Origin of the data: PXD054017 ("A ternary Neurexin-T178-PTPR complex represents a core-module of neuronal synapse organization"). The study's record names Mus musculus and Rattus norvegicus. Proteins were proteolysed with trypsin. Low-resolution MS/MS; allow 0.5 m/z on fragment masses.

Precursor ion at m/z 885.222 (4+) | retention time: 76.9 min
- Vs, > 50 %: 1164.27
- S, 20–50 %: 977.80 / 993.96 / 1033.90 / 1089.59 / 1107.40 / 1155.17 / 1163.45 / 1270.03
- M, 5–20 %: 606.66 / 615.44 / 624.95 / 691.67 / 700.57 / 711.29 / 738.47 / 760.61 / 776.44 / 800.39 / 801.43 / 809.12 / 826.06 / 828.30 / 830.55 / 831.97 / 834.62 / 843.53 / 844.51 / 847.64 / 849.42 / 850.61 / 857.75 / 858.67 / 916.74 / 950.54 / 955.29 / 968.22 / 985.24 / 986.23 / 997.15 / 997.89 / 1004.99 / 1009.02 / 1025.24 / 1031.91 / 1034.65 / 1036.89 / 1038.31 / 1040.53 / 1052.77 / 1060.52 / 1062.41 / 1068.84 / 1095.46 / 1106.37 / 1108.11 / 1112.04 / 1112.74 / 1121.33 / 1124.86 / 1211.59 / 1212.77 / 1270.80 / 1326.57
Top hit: AAQGGSGLTGGAGVM(ox)GIQRPGLLFLPDLPSSPFVPR with an M+1 precursor
Chance of being right: 0.70
Other possibilities: AAQ(deam)GGSGLTGGAGVM(ox)GIQRPGLLFLPDLPSSPFVPR - 0.10; AAQGGSGLTGGAGVM(ox)GIQ(deam)RPGLLFLPDLPSSPFVPR - 0.05
Protein: Aspartate beta-hydroxylase domain-containing protein 1 (Asphd1, Q2TA57)
Residues: 138-173
Fragment annotation (top candidate):
615.44: y5
1211.59: y11
1068.84: y19 2+
1089.59: y33 3+
800.39: b10
843.53: b19 2+
1033.90: b23 2+
1107.40: b24 2+
1163.45: b25 2+
1212.77: y11 M+1